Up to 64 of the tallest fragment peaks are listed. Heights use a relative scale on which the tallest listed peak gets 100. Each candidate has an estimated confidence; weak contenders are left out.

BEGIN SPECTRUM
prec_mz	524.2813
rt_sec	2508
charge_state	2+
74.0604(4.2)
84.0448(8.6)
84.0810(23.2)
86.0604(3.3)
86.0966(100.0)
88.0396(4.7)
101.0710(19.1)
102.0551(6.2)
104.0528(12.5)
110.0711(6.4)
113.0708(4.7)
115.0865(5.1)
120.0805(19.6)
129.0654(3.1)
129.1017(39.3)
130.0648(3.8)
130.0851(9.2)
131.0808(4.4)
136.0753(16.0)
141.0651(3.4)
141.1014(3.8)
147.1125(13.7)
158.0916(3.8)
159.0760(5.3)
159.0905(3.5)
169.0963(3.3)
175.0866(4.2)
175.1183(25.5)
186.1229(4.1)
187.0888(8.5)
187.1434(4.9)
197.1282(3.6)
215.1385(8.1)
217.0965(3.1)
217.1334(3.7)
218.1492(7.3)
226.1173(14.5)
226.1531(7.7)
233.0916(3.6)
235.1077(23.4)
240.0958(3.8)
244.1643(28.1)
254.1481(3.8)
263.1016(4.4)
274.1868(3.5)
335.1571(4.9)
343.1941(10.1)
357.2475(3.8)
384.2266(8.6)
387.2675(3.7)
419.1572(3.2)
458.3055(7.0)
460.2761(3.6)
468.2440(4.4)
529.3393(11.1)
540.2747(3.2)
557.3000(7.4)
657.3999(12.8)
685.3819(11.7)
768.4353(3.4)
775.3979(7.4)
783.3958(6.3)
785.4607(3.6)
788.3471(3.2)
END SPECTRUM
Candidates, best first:
* DFQQAALVR [0.99]
Theoretical neutral mass: 1046.5509 Da; Precursor mass error: -2.7 ppm; Share of listed intensity explained: 41%; Bonds covered: 7 of 8; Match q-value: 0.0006; From protein: Pantothenate synthetase (panC, A0A0K2G7K0); Protein positions: 157-165; Protein's organism: Nitrospira moscoviensis; Precursor neutral mass: 1046.548 Da; Order taken from the database: D1-F2
Ion assignments: 175.12 y1+ | 274.19 y2+ | 387.27 y3+ | 458.31 y4+ | 529.34 y5+ | 657.40 y6+ | 785.46 y7+ | 263.10 b2+ | 158.09 y1-NH3+ | 768.44 y7-NH3+ | 88.04 a1+ | 235.11 a2+ | 84.04 imm Q-NH3 | 86.10 imm L/I | 101.07 imm Q | 120.08 imm F

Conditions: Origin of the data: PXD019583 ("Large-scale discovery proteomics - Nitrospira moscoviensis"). The material is from Nitrospira moscoviensis. The sample: run type: fraction series; strain: M-1; genome: NZ_CP011801.1; material: cells; medium: NOB mineral salts medium with nitrite; setting: membrane bioreactor, steady state; extract: soluble protein fraction, high pH reversed-phase fractionated; fraction: high pH fraction 3. Proteins were proteolysed with trypsin. The measurements were made on Q Exactive.